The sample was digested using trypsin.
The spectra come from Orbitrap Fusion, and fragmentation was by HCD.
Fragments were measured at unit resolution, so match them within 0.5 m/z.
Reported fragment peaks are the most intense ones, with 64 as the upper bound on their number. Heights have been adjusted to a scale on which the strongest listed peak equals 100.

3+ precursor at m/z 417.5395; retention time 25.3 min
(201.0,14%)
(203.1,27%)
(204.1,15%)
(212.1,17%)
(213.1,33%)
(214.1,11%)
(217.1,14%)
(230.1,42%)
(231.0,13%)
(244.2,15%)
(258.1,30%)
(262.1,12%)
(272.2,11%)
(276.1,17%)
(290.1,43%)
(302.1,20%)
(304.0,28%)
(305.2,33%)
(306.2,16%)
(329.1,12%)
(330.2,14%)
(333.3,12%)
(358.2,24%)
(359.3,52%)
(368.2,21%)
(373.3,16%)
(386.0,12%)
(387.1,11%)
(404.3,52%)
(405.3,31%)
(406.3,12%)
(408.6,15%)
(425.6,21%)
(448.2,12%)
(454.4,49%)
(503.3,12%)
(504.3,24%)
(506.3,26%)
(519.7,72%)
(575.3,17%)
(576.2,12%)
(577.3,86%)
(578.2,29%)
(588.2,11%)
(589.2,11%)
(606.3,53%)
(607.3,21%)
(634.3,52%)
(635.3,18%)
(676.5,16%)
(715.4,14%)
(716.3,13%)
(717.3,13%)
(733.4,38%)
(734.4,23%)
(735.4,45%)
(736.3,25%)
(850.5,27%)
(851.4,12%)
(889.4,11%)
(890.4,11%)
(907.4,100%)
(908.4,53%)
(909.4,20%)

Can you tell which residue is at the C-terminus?
Arginine [R].

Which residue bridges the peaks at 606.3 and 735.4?
Gap of 129.1 observed, consistent with residue mass 129.0 for glutamate (E).

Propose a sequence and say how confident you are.
LVMGDESDKTR
Confidence: near certain

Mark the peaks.
276.1 -> y2 | 404.3 -> y3 | 606.3 -> y5 | 304.0 -> y5^2 | 735.4 -> y6 | 368.2 -> y6^2 | 850.5 -> y7 | 425.6 -> y7^2 | 907.4 -> y8 | 454.4 -> y8^2 | 519.7 -> y9^2 | 213.1 -> b2 | 373.3 -> a4 | 607.3 -> y5 isotope | 736.3 -> y6 isotope | 851.4 -> y7 isotope | 908.4 -> y8 isotope

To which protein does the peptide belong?
Thioredoxin-like protein CDSP32, chloroplastic (CDSP32, Q9SGS4), residues 129 to 139; the same sequence is also encoded elsewhere (other genes: 1).

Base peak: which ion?
The m/z 907.4 peak is y8, meaning the last 8 residues (GDESDKTR), charge 1+.

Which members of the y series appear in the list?
y2, y3, y5, y6, y7, y8 and y9.

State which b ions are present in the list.
b2.